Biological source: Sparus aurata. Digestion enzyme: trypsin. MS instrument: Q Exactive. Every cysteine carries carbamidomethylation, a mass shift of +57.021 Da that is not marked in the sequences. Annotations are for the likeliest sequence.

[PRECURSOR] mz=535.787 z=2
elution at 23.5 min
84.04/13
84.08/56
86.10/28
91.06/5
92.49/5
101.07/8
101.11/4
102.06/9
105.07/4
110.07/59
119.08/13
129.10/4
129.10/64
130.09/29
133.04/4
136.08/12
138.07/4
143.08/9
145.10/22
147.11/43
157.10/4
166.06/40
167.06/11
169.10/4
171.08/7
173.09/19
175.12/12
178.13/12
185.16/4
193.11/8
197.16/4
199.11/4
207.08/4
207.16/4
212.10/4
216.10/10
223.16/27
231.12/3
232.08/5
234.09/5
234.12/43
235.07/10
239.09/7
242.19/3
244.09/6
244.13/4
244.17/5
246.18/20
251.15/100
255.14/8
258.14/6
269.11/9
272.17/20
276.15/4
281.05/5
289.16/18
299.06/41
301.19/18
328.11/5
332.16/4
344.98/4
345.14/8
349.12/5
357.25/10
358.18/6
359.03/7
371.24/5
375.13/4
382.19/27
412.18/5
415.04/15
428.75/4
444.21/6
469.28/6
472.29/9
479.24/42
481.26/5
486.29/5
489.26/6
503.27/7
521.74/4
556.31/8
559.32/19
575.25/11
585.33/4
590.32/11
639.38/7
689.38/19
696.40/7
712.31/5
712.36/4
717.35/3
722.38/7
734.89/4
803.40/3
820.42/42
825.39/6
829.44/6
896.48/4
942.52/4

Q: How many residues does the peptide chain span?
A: The peptide is 9 residues long.

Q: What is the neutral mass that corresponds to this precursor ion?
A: 1069.559 Da; that is (m/z − 1.00728) times 2.

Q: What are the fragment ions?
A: 84.04 [imm E-H2O] | 84.08 [imm K-NH3] | 86.10 [imm L/I] | 101.11 [imm K] | 102.06 [imm E] | 110.07 [imm H] | 129.10 [y1-H2O] | 130.09 [y1-NH3] | 147.11 [y1] | 223.16 [a2] | 246.18 [y2] | 251.15 [b2] | 332.16 [int MVT] | 345.14 [int TNE] | 382.19 [b3] | 444.21 [int VTNE] | 479.24 [y8++] | 481.26 [b4] | 489.26 [y4] | 590.32 [y5] | 689.38 [y6] | 803.40 [y7-NH3] | 820.42 [y7] | 825.39 [b7]

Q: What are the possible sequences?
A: {"LHMVTNEVK": 0.99}
Likely interfering peptide: KLTQNPLEK, 2+, precursor 535.81. Ions: 242.19 [b2] | 276.15 [y2] | 486.29 [y4] | 585.33 [b5] | 829.44 [y7] | 942.52 [y8]